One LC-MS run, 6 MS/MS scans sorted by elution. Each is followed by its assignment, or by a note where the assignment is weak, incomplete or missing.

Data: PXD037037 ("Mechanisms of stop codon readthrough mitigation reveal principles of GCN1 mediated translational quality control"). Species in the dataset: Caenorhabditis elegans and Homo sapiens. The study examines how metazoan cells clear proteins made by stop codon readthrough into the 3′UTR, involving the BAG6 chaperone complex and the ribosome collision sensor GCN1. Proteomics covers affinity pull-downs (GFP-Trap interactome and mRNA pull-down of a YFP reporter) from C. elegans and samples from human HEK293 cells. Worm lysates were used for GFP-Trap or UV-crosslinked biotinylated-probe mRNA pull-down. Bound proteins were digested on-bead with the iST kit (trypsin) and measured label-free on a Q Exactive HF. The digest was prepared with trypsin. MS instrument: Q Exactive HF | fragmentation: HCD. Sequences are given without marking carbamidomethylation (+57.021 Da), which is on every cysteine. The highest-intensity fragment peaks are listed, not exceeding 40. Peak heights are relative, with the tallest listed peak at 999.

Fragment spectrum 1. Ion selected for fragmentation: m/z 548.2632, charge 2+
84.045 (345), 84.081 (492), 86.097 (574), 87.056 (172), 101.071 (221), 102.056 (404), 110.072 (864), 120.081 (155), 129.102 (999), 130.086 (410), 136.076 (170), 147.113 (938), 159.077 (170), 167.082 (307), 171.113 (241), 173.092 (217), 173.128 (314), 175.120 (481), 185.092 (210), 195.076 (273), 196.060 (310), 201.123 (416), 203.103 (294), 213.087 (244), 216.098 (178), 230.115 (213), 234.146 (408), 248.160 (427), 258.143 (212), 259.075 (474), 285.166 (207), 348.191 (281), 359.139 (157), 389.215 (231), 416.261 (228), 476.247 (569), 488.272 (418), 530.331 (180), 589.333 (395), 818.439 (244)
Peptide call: EM(+15.99)TQLSGGQK selected as M+1 (firm, 99%)
Stretches of unproven order: E1-M2, T3-Q4, G7-Q9
Annotation: {"y1": 147.113, "y4": 389.215, "y5": 476.247, "y6": 589.333, "y8": 818.439, "y1-18": 129.102, "y1-17": 130.086, "y2-17": 258.143, "y5-17^2": 230.115, "b2-64": 213.087, "b2-18": 259.075, "a1": 102.056, "imm(E-18)": 84.045, "imm(K-17)": 84.081, "imm(L/I)": 86.097, "imm(Q)": 101.071}

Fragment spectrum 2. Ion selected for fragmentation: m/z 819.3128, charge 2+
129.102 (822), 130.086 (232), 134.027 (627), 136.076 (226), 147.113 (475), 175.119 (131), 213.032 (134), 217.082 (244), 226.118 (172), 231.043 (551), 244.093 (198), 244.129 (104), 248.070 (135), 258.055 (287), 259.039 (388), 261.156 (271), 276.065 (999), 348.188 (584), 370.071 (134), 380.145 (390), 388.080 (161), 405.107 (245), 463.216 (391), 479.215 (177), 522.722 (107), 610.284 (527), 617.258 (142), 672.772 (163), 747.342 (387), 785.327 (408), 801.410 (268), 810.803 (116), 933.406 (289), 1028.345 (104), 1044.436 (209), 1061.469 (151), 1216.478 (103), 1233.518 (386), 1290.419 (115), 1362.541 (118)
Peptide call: CN(+0.98)EGDQDAHFDSNK (firm, 99%)
Stretches of unproven order: C1-N2, G4-D5, D7-A8
Annotation: {"y1": 147.113, "y2": 261.156, "y3": 348.188, "y4": 463.216, "y5": 610.284, "y6": 747.342, "y8": 933.406, "y9": 1061.469, "y11": 1233.518, "y11^2": 617.258, "b2": 276.065, "b3": 405.107, "b9": 1028.345, "y1-18": 129.102, "y1-17": 130.086, "y2-17": 244.129, "y9-17": 1044.436, "y9-17^2": 522.722, "y11-17": 1216.478, "y12-18^2": 672.772, "b2-18": 258.055, "b2-17": 259.039, "b3-17": 388.080, "a2": 248.070, "precursor-17^2": 810.803, "int DQ": 244.093}

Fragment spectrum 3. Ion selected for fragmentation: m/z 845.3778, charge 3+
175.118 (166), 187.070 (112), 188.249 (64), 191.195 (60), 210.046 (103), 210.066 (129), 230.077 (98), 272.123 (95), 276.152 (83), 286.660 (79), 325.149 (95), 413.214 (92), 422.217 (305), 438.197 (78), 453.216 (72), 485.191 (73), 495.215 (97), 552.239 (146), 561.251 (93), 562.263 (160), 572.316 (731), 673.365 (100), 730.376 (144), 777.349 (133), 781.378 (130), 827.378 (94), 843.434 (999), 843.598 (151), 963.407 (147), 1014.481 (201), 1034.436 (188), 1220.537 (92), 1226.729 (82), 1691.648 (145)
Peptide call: GPP(+15.99)GP(+15.99)GGPQGEAGEDGGAGNP(+15.99)GTP(+15.99)GQVR (fair, 70%)
Annotation: {"y1": 175.118, "y5": 572.316, "y5^2": 286.660, "y6": 673.365, "y7": 730.376, "y8": 843.434, "y8^2": 422.217, "y10": 1014.481, "b4": 325.149, "b5": 438.197, "b6": 495.215, "b7": 552.239, "b9": 777.349, "b11": 963.407, "b12": 1034.436, "b14": 1220.537, "y8-18^2": 413.214, "int GE": 187.070, "int DGG": 230.077, "int P(+15.99)GT": 272.123}

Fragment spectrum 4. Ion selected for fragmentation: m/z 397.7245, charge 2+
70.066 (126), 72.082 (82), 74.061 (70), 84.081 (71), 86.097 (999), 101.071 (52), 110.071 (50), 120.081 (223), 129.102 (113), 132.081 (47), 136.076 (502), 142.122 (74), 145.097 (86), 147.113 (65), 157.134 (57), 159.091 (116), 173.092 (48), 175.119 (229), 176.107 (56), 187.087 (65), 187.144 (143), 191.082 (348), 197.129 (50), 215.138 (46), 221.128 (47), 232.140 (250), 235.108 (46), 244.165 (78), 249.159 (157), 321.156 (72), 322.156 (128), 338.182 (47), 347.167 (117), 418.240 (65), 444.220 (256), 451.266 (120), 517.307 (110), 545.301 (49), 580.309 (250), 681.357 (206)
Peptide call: ISHLEVP (tentative, 55%)
Annotation: {"y2": 215.138, "y6": 681.357, "b3": 338.182, "b4": 451.266, "b5": 580.309, "y2-18": 197.129, "imm(P)": 70.066, "imm(V)": 72.082, "imm(L/I)": 86.097, "imm(H)": 110.071}

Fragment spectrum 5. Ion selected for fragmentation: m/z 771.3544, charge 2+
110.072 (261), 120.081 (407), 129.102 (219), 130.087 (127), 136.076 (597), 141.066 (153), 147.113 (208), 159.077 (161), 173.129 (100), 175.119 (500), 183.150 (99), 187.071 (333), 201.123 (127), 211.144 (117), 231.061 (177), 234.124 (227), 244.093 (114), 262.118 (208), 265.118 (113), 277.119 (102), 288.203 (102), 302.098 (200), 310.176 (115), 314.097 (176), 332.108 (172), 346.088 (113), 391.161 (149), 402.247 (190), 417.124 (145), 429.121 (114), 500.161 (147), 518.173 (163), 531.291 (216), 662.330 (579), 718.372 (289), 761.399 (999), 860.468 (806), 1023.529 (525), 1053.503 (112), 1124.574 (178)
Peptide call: ADDDTYVVMENLR selected as M+1 (firm, 99%)
Stretches of unproven order: A1-D2
Annotation: {"y1": 175.119, "y2": 288.203, "y3": 402.247, "y4": 531.291, "y5": 662.330, "y6": 761.399, "y7": 860.468, "y8": 1023.529, "y9": 1124.574, "b2": 187.071, "b3": 302.098, "b4": 417.124, "b5": 518.173, "b5-18": 500.161, "a2": 159.077, "int DD": 231.061, "int EN": 244.093, "int TY": 265.118, "int DDT-18": 314.097, "int DDT": 332.108, "int DDD": 346.088, "imm(Y)": 136.076}

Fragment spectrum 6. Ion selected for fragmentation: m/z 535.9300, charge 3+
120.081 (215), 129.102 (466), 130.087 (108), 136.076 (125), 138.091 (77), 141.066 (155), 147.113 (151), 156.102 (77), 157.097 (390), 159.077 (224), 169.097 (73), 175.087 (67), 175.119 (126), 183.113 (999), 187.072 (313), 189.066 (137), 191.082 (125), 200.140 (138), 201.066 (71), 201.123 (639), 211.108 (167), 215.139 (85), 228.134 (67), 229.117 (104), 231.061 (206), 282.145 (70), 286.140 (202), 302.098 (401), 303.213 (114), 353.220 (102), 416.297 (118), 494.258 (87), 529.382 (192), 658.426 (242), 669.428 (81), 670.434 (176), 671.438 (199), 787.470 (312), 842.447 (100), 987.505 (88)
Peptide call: EVADDAW(+31.99)EELLRK (good, 85%)
Stretches of unproven order: E1-V2, A3-W7
Annotation: {"y1": 147.113, "y2": 303.213, "y3": 416.297, "y4": 529.382, "y5": 658.426, "y6": 787.470, "b2": 229.117, "y1-18": 129.102, "y1-17": 130.087, "y3-17^2": 200.140, "y7-18^2": 494.258, "b2-18": 211.108, "b3-18": 282.145, "a2": 201.123, "int VAD": 286.140, "int ADD": 302.098}